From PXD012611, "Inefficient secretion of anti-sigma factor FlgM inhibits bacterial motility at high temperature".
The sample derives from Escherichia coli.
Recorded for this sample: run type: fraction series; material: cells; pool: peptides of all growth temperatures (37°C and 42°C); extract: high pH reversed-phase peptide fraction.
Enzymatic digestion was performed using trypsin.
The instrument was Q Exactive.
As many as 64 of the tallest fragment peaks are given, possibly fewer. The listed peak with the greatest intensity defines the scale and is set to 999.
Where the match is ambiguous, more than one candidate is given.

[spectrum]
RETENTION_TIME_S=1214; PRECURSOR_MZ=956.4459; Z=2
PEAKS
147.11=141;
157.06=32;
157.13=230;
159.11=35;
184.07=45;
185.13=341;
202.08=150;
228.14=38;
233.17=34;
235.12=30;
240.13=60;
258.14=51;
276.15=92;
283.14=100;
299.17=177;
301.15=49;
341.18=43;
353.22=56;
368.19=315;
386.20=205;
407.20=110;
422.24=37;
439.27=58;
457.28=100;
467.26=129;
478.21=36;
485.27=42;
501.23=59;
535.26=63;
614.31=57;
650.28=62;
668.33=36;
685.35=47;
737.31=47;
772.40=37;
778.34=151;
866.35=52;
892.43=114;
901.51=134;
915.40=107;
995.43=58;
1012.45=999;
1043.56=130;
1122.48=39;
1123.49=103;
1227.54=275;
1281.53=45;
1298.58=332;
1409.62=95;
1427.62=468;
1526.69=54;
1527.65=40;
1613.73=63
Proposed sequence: ALNSVEASQPHQDQMEK - near certain
Modified residues: none
Molecular formula: C78H126N24O30S
Backbone bonds with an ion: 14 of 16
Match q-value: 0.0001
Protein match: Protein phosphatase CheZ (cheZ, Q8XCG0)
Position in protein: 69-85
Observed mass: 1910.877 Da
Residues the ladder does not order: A1-L2, S8-Q9
Assignments: 147.11 (y1), 157.13 (a2), 184.07 (int NS-H2O), 185.13 (b2), 202.08 (int NS), 228.14 (int LN), 235.12 (int PH), 258.14 (y2-H2O), 276.15 (y2), 283.14 (int NSV-H2O), 299.17 (b3), 301.15 (int NSV), 368.19 (b4-H2O), 386.20 (b4), 407.20 (y3), 457.28 (a5), 467.26 (b5-H2O), 478.21 (int PHQD), 485.27 (b5), 535.26 (y4), 614.31 (b6), 650.28 (y5), 668.33 (b7-NH3), 685.35 (b7), 778.34 (y6), 915.40 (y7), 995.43 (y8-NH3), 1012.45 (y8), 1123.49 (y9-NH3), 1227.54 (y10), 1298.58 (y11), 1409.62 (y12-H2O), 1427.62 (y12), 1526.69 (y13), 1613.73 (y14)